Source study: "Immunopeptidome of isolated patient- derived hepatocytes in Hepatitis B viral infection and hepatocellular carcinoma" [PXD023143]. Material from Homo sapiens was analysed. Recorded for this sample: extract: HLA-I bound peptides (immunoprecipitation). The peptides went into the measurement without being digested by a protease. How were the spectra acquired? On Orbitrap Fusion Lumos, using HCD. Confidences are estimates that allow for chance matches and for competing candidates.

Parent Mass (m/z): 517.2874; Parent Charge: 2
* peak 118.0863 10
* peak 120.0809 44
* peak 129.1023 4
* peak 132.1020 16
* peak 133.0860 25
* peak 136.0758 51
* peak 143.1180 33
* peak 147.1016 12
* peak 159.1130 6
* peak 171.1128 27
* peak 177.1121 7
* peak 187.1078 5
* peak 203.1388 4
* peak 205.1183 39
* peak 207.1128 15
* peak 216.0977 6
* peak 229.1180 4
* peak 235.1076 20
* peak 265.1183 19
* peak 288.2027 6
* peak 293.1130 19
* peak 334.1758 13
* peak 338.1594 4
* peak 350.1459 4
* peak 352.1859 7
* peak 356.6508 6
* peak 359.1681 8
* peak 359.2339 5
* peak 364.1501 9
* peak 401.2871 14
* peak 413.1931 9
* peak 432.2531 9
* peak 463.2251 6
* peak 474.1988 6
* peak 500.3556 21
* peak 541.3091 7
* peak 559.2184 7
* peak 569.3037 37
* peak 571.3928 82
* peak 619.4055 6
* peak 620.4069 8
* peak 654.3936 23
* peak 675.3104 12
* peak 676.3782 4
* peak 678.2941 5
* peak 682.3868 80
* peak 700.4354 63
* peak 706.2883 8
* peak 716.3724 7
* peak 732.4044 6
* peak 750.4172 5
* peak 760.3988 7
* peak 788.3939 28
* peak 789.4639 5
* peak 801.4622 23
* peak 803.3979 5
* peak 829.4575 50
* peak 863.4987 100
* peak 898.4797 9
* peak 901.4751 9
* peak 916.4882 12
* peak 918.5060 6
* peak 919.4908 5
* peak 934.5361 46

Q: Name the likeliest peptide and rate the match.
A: {"SRDPIIFSV": "99%"}

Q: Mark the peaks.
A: 118.0863 (y1), 120.0809 (immonium F), 187.1078 (y2-H2O), 205.1183 (y2), 334.1758 (y3-H2O), 352.1859 (y3), 359.1681 (b3), 541.3091 (a5), 569.3037 (b5), 654.3936 (a6), 682.3868 (b6), 801.4622 (a7), 829.4575 (b7), 898.4797 (b8-H2O), 916.4882 (b8)
Further peaks fit a co-eluting peptide: VAYEAVLRL, charge 2, m/z 517.31; its peaks: 132.1020 (y1), 171.1128 (b2), 288.2027 (y2), 401.2871 (y3), 500.3556 (y4), 571.3928 (y5), 700.4354 (y6), 863.4987 (y7), 934.5361 (y8)